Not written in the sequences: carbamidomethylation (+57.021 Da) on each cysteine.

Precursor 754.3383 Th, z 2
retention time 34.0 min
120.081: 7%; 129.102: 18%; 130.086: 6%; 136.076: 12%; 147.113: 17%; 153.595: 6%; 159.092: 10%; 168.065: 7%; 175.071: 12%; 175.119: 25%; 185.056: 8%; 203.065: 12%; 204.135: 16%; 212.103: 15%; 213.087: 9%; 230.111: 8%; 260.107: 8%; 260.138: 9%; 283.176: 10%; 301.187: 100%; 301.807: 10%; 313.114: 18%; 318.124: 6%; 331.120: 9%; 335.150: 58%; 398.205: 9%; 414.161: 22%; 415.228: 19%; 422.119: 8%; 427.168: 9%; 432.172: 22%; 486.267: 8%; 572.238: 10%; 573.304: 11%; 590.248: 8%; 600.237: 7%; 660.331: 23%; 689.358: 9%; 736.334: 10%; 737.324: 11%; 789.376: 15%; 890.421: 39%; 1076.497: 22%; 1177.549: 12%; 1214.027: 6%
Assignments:
- 129.10: y1-H2O
- 130.09: y1-NH3
- 147.11: y1
- 159.09: imm W
- 175.07: a2
- 185.06: b2-H2O
- 203.07: b2
- 204.14: y2
- 212.10: NP internal
- 230.11: QT internal
- 283.18: y3-H2O
- 301.19: y3
- 313.11: b3-H2O
- 331.12: b3
- 398.21: y4-NH3
- 414.16: b4-H2O
- 415.23: y4
- 432.17: b4
- 486.27: y5
- 573.30: y6
- 600.24: b5-H2O
- 660.33: y7
- 789.38: y8
- 890.42: y9
- 1076.50: y10
- 1177.55: y11
Proposed peptides:
1. DSQTWTESSANPGK: confident, 99%
Modifications: none
Matched intensity: 67%
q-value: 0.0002
Source protein: Palmitoyltransferase ZDHHC2 (Zdhhc2, P59267)
Position in protein: 337-350
Residues whose order the peaks leave open: D1-S2

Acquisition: Species listed for the study: Bos taurus and Mus musculus. Proteomic profiling of photoreceptor outer segment plasma membrane proteins using label-free quantitation. These runs are mouse retina serial sections (protein distribution across retinal layers) and mouse rod outer segment absolute quantification runs. Recorded for this sample: material: retina serial section; section number: 2. Enzyme used for proteolysis: trypsin. Note that the data were acquired on Q Exactive HF with HCD fragmentation.